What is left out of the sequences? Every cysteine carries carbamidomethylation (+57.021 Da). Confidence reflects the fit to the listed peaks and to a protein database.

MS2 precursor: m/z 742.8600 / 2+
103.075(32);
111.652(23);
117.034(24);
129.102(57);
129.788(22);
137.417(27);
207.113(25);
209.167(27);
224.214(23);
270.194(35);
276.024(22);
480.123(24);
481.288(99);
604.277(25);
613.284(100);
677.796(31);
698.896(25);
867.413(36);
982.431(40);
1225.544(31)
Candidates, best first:
#1 RLPNPCEDKDQL (90%)
Modifications: only the fixed ones
Molecular formula: C61H101N19O22S
Theoretical neutral mass: 1483.7089 Da
Precursor mass error: -2.3 ppm
Backbone bonds with an ion: 5 of 11
Observed mass: 1483.705 Da
Order not shown by the fragments: R1-L2, P3-N4, P5-E7, K9-D10, Q11-L12
Assigned peaks: b2 (270.194); b4 (481.288); b10-H2O 2+ (604.277); b10 2+ (613.284); b7 (867.413); b8 (982.431); b10 (1225.544)

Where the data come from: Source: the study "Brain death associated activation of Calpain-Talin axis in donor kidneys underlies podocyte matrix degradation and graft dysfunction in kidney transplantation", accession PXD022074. The sample is from Homo sapiens. Conditions of this sample: run type: fraction series; material: kidney cortex biopsy, pooled; fraction: gel slice 14. Enzymatic digestion was performed using trypsin. Spectra from Q Exactive HF.